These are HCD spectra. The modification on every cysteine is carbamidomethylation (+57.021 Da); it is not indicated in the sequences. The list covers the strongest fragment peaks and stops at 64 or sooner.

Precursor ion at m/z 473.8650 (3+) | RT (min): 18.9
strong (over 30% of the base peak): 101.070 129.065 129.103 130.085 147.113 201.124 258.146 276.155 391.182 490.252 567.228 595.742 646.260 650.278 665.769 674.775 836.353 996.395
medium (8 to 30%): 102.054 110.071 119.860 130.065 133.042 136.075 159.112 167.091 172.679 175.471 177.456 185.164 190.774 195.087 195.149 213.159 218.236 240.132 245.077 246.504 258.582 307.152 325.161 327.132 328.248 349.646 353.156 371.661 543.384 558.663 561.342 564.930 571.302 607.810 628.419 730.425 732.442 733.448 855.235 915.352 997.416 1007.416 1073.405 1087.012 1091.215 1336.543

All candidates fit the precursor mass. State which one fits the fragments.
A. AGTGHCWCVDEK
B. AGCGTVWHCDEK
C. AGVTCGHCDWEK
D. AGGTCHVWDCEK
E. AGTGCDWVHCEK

Final answer: A, AGTGHCWCVDEK. Per candidate, the matched b and y ions number 12 for A, 6 for B, 5 for C, 7 for D and 7 for E.

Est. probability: 99%
Fragment assignments: 147.113 = y1, 276.155 = y2, 391.182 = y3, 490.252 = y4, 650.278 = y5, 836.353 = y6, 996.395 = y7, 567.228 = y8++, 595.742 = y9++, 646.260 = y10++, 674.775 = y11++, 129.065 = b2, 129.103 = y1-H2O, 130.085 = y1-NH3, 258.146 = y2-H2O, 665.769 = y11-H2O++, 101.070 = a2, 167.091 = GH-CO internal, 195.087 = GH internal, 245.077 = DE internal, 353.156 = GTGH internal, 102.054 = imm E, 110.071 = imm H, 133.042 = imm C(cam)